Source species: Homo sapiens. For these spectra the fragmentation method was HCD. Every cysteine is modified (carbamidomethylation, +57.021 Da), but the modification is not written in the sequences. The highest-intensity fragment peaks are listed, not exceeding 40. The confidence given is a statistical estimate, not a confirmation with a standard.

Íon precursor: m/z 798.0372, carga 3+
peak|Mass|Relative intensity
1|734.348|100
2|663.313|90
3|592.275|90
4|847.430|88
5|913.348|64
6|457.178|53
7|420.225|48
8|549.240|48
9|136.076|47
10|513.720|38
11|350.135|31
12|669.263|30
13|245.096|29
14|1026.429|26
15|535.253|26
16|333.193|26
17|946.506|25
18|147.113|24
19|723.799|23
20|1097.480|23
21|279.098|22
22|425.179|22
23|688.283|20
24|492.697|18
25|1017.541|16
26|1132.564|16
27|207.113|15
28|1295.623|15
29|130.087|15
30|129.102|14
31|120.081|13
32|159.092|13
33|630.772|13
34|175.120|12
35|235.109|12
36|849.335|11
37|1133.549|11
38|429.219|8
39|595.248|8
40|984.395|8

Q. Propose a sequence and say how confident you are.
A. GGSSGHDAPM(ox)IAYDAVLAAGDSWK
Probability: 0.99

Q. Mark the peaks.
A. 734.348 = y(7)+, 663.313 = y(6)+, 592.275 = y(5)+, 847.430 = y(8)+, 913.348 = b(10)+, 457.178 = b(10)++, 420.225 = y(3)+, 549.240 = b(12)++, 136.076 = Y immonium, 513.720 = b(11)++, 350.135 = internal AYD, 669.263 = b(8)+, 245.096 = internal PM(ox), 1026.429 = b(11)+, 535.253 = y(4)+, 333.193 = y(2)+, 946.506 = y(9)+, 147.113 = y(1)+, 723.799 = b(15)++, 1097.480 = b(12)+, 279.098 = internal YD, 688.283 = b(14)++, 1017.541 = y(10)+, 1132.564 = y(11)+, 207.113 = internal AY-CO, 1295.623 = y(12)+, 130.087 = y(1)-NH3+, 129.102 = y(1)-H2O+, 159.092 = W immonium, 630.772 = b(13)++, 235.109 = internal AY, 429.219 = internal APM(ox)I